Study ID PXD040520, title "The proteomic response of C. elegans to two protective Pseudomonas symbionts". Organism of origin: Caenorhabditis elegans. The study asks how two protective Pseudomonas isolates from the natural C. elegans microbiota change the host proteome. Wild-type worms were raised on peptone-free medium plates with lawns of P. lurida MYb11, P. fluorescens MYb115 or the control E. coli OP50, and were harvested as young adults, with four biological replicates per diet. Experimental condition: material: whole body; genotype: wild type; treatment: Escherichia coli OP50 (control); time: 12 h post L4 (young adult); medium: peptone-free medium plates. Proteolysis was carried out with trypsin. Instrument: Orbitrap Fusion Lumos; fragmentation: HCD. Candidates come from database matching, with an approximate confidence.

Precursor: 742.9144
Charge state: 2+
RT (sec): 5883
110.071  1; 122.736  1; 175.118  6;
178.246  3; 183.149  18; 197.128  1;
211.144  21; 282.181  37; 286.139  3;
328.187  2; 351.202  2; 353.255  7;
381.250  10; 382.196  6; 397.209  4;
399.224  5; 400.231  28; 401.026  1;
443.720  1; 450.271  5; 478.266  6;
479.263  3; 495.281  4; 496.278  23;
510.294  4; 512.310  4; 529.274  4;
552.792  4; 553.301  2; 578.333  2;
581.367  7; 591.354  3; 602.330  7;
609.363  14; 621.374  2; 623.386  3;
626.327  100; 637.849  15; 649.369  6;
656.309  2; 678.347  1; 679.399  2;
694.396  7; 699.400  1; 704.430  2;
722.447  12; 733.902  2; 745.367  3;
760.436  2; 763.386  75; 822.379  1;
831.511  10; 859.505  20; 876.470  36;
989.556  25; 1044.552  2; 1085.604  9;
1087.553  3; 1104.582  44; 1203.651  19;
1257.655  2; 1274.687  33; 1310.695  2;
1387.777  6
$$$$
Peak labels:
y1: 175.118
y3: 400.231
y4: 529.274
y5: 626.327
y6: 763.386
y6++: 382.196
y7: 876.470
y8: 989.556
y8++: 495.281
y9: 1104.582
y9++: 552.792
y10: 1203.651
y10++: 602.330
y11: 1274.687
y11++: 637.849
y12: 1387.777
y12++: 694.396
b2: 211.144
b3: 282.181
b4: 381.250
b5: 496.278
b6: 609.363
b7: 722.447
b8: 859.505
b10: 1085.604
y9-NH3: 1087.553
y11-NH3: 1257.655
b5-H2O: 478.266
b6-H2O: 591.354
b7-H2O: 704.430
a2: 183.149
a4: 353.255
a6: 581.367
a8: 831.511
internal AVD: 286.139
internal VDL: 328.187
internal LAVD: 399.224
internal DLLH: 479.263
immonium H: 110.071
Peptide: PLAVDLLHPEPQR
Reliability: 0.99
PTMs: none | Theoretical neutral mass: 1483.8147 Da | Cleavages seen: 11 of 12 | Taxon: Caenorhabditis elegans | Order taken from the database: P11-Q12